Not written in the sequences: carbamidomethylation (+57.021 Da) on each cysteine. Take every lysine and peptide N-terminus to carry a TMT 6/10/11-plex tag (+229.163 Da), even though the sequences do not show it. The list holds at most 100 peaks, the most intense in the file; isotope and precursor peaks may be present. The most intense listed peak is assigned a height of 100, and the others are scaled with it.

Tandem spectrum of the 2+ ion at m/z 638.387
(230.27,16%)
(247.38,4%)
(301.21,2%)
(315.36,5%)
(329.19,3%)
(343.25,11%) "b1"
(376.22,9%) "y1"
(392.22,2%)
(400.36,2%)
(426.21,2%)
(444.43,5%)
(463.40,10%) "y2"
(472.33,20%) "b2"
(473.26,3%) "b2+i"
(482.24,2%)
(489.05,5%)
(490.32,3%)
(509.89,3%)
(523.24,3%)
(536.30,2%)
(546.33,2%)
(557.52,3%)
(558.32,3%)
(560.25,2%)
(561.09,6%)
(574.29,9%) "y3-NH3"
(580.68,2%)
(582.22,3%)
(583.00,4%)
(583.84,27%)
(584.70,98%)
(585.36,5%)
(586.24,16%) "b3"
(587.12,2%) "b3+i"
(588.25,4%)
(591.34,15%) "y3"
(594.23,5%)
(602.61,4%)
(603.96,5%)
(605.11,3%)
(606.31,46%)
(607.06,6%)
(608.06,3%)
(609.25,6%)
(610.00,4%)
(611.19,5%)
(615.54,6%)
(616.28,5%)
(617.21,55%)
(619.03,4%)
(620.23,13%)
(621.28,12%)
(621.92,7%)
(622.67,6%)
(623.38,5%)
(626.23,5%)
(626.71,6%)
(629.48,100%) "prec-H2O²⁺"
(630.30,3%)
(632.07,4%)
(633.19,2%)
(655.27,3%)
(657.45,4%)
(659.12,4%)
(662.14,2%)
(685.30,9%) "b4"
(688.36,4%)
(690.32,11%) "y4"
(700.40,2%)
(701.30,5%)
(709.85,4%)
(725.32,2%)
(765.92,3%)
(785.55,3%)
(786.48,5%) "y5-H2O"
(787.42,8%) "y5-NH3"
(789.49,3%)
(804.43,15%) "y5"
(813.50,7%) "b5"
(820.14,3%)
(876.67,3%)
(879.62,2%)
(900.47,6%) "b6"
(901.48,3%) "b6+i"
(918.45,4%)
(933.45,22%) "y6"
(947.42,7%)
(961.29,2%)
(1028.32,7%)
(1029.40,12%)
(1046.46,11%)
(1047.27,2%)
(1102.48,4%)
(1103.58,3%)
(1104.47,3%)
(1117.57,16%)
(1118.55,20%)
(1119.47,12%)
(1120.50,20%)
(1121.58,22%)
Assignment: IENVQSK
Confidence: 0.99
Molecular formula: C50[13C]8H100N12[15N]2O17 | Monoisotopic mass: 1274.7600 Da | Bond coverage: 6 of 6 | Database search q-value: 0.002 | Protein's organism: Mus musculus | Precursor neutral mass: 1274.759 Da | Stretches of unproven order: none

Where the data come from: This one is from Mus musculus. Conditions of this sample: strain: C57BL/6J background; material: hippocampus; time: postnatal day 20; extract: total proteome (phospho-enrichment flow-through), high-pH reversed-phase fraction; tmt mix: 5 control and 5 Ndr1/2 double knockout hippocampi; fraction: high-pH fraction 4. For digestion, trypsin was used. The measurements used Orbitrap Eclipse as the mass spectrometer and CID for fragmentation. Fragments were measured at unit resolution, so match them within 0.5 m/z.